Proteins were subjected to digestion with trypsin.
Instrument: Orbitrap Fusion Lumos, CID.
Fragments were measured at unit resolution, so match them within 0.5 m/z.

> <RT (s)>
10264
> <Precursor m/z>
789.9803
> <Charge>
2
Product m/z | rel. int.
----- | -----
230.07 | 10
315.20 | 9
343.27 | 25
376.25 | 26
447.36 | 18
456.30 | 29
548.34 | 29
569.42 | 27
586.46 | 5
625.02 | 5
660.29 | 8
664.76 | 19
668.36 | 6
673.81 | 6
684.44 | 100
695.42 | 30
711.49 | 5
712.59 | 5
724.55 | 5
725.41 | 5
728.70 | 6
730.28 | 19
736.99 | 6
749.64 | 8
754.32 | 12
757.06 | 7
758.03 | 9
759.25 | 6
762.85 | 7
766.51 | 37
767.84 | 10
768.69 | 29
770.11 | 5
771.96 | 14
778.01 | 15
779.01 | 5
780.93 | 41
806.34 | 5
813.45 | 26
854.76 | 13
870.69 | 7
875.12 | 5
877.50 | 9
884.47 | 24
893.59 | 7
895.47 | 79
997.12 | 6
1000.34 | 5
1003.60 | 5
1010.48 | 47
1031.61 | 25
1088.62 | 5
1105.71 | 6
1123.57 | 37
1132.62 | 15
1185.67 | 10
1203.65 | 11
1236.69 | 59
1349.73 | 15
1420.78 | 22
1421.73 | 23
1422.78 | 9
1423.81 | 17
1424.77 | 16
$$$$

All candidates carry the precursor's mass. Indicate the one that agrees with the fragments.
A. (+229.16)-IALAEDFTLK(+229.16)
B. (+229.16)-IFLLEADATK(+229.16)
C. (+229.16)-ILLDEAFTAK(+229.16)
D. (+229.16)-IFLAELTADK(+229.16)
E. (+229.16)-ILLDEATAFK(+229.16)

Answer: C
b and y ion matches: 5 for A, 6 for B, 18 for C, 5 for D and 14 for E.

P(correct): 99%
Annotated peaks:
b4 684.44
y6 895.47
y9 1236.69
y7 1010.48
precursor-H2O^2+ 780.93
y8 1123.57
y5 766.51
y4 695.42
y3 548.34
b2 456.30
b3 569.42
y1 376.25
b5 813.45
b1 343.27
b7 1031.61
b6 884.47
y2 447.36
b8 1132.62
b9 1203.65
b9-H2O 1185.67
y6-H2O 877.50
a1 315.20
y8-H2O 1105.71
a7 1003.60